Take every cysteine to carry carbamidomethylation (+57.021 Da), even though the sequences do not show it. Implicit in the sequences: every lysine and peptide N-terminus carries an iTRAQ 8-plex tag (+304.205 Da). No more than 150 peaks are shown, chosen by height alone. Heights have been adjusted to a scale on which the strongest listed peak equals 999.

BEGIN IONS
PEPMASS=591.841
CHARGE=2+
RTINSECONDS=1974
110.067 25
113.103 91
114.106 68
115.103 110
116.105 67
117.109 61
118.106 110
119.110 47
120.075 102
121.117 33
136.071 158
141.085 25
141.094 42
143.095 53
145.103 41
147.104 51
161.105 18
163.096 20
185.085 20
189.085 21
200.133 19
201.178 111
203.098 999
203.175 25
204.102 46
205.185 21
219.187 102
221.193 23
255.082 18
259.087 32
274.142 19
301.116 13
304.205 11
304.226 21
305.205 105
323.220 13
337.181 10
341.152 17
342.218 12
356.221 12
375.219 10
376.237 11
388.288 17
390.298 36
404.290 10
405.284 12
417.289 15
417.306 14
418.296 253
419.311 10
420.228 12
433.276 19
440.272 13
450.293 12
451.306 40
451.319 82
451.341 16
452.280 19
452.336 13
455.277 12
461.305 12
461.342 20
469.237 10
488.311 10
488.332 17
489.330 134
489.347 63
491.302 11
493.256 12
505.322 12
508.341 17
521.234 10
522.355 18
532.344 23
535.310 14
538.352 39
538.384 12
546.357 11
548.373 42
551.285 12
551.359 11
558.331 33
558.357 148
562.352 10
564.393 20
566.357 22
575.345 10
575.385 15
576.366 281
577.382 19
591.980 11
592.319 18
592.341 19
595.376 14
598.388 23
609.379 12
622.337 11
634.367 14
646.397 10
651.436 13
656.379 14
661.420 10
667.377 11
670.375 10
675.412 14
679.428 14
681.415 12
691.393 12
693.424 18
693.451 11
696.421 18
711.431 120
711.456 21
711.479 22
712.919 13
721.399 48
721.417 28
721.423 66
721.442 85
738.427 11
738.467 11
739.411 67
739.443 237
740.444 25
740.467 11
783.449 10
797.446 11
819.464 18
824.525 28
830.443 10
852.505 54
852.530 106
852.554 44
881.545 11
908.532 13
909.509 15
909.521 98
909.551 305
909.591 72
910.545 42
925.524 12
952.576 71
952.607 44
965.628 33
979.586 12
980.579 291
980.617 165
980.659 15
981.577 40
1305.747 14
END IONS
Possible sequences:
* LASYLGAPS: high, 99%
Elemental formula: C47[13C]7H87N12[15N]O16
Calculated mass: 1181.6599 Da
Backbone bonds with an ion: 7 of 8
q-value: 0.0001
Precursor neutral mass: 1181.667 Da
Order not shown by the fragments: P8-S9
Marked peaks: 113.103 tag reporter, 114.106 tag reporter, 115.103 tag reporter, 116.105 tag reporter, 117.109 tag reporter, 118.106 tag reporter, 119.110 tag reporter, 121.117 tag reporter, 274.142 y3, 390.298 a1, 418.296 b1, 461.342 a2, 489.330 b2, 548.373 a3, 558.357 b3-H2O, 576.366 b3, 711.431 a4, 721.417 b4-H2O, 739.443 b4, 740.444 b4+i, 852.505 b5, 881.545 a6, 909.521 b6, 952.576 a7, 980.579 b7, 981.577 b7+i

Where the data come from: Material from Arachis hypogaea was analysed. The sample: run type: fraction series; material: shell; extract: high-pH reversed-phase peptide fraction; itraq channels: mixed treatment conditions. Digestion: trypsin. These spectra were measured on TripleTOF 5600.